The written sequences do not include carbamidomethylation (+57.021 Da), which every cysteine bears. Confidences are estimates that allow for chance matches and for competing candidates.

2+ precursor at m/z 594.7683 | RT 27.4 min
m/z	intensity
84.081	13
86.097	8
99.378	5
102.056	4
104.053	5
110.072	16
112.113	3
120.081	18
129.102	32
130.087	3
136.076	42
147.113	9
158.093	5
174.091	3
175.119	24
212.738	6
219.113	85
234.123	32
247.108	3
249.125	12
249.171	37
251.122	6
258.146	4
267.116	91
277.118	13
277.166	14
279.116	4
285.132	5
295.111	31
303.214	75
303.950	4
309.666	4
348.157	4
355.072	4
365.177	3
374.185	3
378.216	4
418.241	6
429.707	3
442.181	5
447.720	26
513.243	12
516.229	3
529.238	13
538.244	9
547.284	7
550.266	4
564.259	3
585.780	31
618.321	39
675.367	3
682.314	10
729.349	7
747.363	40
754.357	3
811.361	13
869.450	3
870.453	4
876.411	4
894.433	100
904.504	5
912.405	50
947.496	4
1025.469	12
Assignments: {"175.119": "y1", "303.214": "y2", "418.241": "y3", "547.284": "y4", "618.321": "y5", "309.666": "y5++", "747.363": "y6", "374.185": "y6++", "894.433": "y7", "447.720": "y7++", "1025.469": "y8", "513.243": "y8++", "295.111": "b2", "442.181": "b3", "158.093": "y1-NH3", "729.349": "y6-H2O", "365.177": "y6-H2O++", "267.116": "a2", "249.125": "int. FE-CO", "251.122": "int. MF-CO", "277.118": "int. FE", "279.116": "int. MF", "348.157": "int. FEA", "84.081": "imm(K-NH3)", "102.056": "imm(E)", "104.053": "imm(M)", "120.081": "imm(F)", "136.076": "imm(Y)"}
Leading candidate: YMFEAEDKR - fairly high
Modifications: none
Monoisotopic mass: 1187.5281 Da
Cleavages seen: 8 of 8
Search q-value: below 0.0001
From protein: Titin (Ttn, A2ASS6)
Precursor neutral mass: 1187.522 Da
Order not fixed by the main ion series: none

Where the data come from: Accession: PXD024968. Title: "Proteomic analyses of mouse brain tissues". This sample is of Mus musculus origin. Proteolytic enzyme: trypsin. Spectra were acquired by HCD fragmentation; the instrument was Q Exactive HF.